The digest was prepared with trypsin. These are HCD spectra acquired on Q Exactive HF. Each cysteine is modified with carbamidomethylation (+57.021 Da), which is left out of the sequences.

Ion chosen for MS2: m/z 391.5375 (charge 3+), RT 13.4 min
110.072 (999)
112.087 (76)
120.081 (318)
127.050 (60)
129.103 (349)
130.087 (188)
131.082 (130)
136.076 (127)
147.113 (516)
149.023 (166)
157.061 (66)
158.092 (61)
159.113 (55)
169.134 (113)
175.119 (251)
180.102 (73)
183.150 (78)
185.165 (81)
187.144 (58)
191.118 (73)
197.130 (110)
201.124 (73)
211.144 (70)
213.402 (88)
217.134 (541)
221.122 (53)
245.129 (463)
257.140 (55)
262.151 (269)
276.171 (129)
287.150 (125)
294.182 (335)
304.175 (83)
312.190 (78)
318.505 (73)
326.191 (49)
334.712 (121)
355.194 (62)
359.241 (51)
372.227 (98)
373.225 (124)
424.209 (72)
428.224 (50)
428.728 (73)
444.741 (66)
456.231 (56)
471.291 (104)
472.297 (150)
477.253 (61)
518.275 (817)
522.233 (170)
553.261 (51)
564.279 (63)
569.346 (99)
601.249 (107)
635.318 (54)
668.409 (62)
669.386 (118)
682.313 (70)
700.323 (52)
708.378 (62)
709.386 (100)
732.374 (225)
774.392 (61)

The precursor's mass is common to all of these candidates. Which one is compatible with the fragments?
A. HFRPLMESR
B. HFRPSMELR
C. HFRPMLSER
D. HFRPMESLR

Choose A, HFRPLMESR. Matched b and y ions by option: 10 for A, 6 for B, 6 for C and 6 for D.

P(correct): 99%
What each peak is: 175.119 = y1+ | 262.151 = y2+ | 522.233 = y4+ | 635.318 = y5+ | 732.374 = y6+ | 444.741 = y7++ | 518.275 = y8++ | 221.122 = b3++ | 326.191 = b5++ | 456.231 = b7++ | 158.092 = y1-NH3+ | 245.129 = y2-NH3+ | 424.209 = b3-NH3+ | 257.140 = a2+ | 183.150 = internal-PL-CO | 211.144 = internal-PL | 304.175 = internal-FR | 110.072 = H immonium | 112.087 = R-NH3 immonium | 120.081 = F immonium